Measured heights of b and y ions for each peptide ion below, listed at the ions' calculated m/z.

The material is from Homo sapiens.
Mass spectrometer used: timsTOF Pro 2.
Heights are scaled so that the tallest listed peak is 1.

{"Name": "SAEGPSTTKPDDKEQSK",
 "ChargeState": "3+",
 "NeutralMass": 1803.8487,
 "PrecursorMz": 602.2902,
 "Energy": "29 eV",
 "mz_array": [234.1448, 288.1190, 345.1405, 362.2034, 367.6876, 473.7274, 491.2460, 537.7749, 588.2988, 593.7648, 619.3409, 638.8226, 682.3386, 730.8650, 731.3206, 734.3679, 759.3757, 823.8970, 829.8788, 849.3948, 859.4156, 946.4476, 1071.4952, 1074.5426, 1175.5902, 1186.5222, 1276.6379],
 "intensity_array": [0.19, 0.13, 0.18, 0.13, 0.13, 0.14, 0.11, 0.19, 0.11, 0.14, 0.11, 0.23, 0.36, 0.65, 0.06, 0.09, 0.93, 1.00, 0.10, 0.02, 0.20, 0.29, 0.12, 0.08, 0.05, 0.03, 0.12],
 "annotation": ["y2+", "b3+", "b4+", "y3+", "y6++", "y8++", "y4+", "y9++", "y10++", "b12++", "y5+", "y11++", "y12++", "y13++", "b8+", "y6+", "y14++", "y15++", "b16++", "y7+", "b9+", "y8+", "b11+", "y9+", "y10+", "b12+", "y11+"]}

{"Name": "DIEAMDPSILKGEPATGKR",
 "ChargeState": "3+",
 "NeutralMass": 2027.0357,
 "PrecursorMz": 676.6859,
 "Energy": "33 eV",
 "mz_array": [229.1183, 315.1901, 358.1609, 360.2354, 429.1980, 461.2831, 528.8116, 532.3202, 560.2385, 585.3537, 628.8697, 629.3729, 675.2654, 677.3961, 734.9095, 758.4155, 800.4298, 815.4370, 835.9484, 900.4697, 943.5320, 1056.6160, 1169.7001, 1256.7321, 1353.7849, 1399.6774],
 "intensity_array": [0.12, 0.21, 0.17, 0.10, 0.16, 0.18, 0.17, 0.09, 0.10, 0.12, 0.11, 0.28, 0.12, 0.60, 0.46, 0.02, 0.35, 0.26, 0.38, 1.00, 0.23, 0.16, 0.02, 0.02, 0.05, 0.02],
 "annotation": ["b2+", "y6++", "b3+", "y3+", "b4+", "y4+", "y10++", "y5+", "b5+", "y11++", "y12++", "y6+", "b6+", "y13++", "y14++", "y7+", "y15++", "y8+", "y16++", "y17++", "y9+", "y10+", "y11+", "y12+", "y13+", "b13+"]}

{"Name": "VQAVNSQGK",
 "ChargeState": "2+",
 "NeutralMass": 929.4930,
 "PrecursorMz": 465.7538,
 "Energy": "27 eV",
 "mz_array": [299.1714, 398.2398, 419.2249, 533.2678, 632.3362, 703.3734, 831.4319],
 "intensity_array": [0.27, 0.28, 0.23, 0.27, 0.34, 1.00, 0.19],
 "annotation": ["b3+", "b4+", "y4+", "y5+", "y6+", "y7+", "y8+"]}

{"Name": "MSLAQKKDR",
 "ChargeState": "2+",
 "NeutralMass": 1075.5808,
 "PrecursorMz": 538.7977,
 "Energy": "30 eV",
 "mz_array": [290.1459, 332.1638, 403.2010, 418.2408, 531.2595, 546.3358, 659.3545, 674.3944, 745.4315, 858.5156, 902.4764, 945.5476],
 "intensity_array": [0.26, 0.66, 0.64, 0.33, 0.41, 0.93, 0.53, 1.00, 0.54, 0.49, 0.26, 0.32],
 "annotation": ["y2+", "b3+", "b4+", "y3+", "b5+", "y4+", "b6+", "y5+", "y6+", "y7+", "b8+", "y8+"]}

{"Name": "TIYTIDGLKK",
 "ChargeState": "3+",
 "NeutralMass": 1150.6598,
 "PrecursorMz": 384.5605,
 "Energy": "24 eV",
 "mz_array": [275.2078, 337.2158, 378.2024, 388.2918, 445.3133, 503.2844, 560.3402, 673.4243, 707.3610, 774.4720, 937.5353],
 "intensity_array": [0.29, 0.55, 0.06, 0.07, 0.30, 0.24, 0.57, 0.39, 0.15, 1.00, 0.31],
 "annotation": ["y2+", "y6++", "b3+", "y3+", "y4+", "b9++", "y5+", "y6+", "b6+", "y7+", "y8+"]}

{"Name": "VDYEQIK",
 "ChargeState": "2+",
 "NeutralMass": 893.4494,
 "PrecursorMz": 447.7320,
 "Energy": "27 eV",
 "mz_array": [215.1026, 260.1969, 378.1660, 388.2554, 517.2980, 635.2672, 680.3614, 795.3883],
 "intensity_array": [0.19, 0.06, 0.24, 0.21, 0.14, 0.10, 0.23, 1.00],
 "annotation": ["b2+", "y2+", "b3+", "y3+", "y4+", "b5+", "y5+", "y6+"]}

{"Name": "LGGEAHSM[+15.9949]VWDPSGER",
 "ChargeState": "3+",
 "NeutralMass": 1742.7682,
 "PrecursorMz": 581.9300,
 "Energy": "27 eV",
 "mz_array": [357.1768, 428.2140, 448.2150, 546.7426, 658.7880, 785.3356, 787.3386, 815.8494],
 "intensity_array": [0.24, 0.28, 0.19, 0.34, 0.19, 0.19, 0.27, 1.00],
 "annotation": ["b4+", "b5+", "y4+", "y9++", "y11++", "b15++", "y14++", "y15++"]}